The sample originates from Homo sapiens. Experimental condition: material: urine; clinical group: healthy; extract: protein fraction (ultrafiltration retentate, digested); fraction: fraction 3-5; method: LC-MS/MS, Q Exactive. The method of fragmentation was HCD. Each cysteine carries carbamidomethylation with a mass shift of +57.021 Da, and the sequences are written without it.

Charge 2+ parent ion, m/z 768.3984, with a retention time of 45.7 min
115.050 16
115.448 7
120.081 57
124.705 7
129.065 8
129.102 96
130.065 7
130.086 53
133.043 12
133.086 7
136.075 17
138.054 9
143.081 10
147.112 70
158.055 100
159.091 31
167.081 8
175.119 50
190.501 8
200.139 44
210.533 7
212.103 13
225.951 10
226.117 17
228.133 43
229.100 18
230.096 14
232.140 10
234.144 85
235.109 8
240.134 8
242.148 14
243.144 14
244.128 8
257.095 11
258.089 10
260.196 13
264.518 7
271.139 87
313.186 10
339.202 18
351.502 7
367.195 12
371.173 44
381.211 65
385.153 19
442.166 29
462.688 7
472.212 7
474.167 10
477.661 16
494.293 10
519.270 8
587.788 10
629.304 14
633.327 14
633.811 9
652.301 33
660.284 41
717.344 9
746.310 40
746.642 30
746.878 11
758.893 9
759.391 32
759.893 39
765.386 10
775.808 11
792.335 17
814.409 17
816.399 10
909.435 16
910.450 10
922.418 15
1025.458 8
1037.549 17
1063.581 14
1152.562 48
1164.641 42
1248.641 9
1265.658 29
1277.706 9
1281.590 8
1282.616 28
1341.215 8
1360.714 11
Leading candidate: [+43.0058]-NLLDKDWNIFSK
Assignment confidence: 99%
Modifications: carbamylation on the N-terminus | Explained intensity: 52% | Protein: Macrophage colony-stimulating factor 1 (CSF1, P09603) | Position in protein: 158-169 | Organism: Homo sapiens | Observed mass: 1534.782 Da | Order not shown by the fragments: D6-N8
Fragment matches:
imm F	120.08
y1-H2O+	129.10
y1-NH3+	130.09
y1+	147.11
b1+	158.06
imm W	159.09
int. NI-CO	200.14
int. NI	228.13
y2+	234.14
a2+	243.14
int. DK	244.13
b2+	271.14
b3-NH3+	367.20
y3+	381.21
y4+	494.29
y8++	519.27
y10++	633.33
parent-H2O++	759.39
parent-H2O++ iso1	759.89
y7+	909.44
b8-NH3+	1025.46
y8+	1037.55
y9+	1152.56
y10+	1265.66
y11-H2O+	1360.71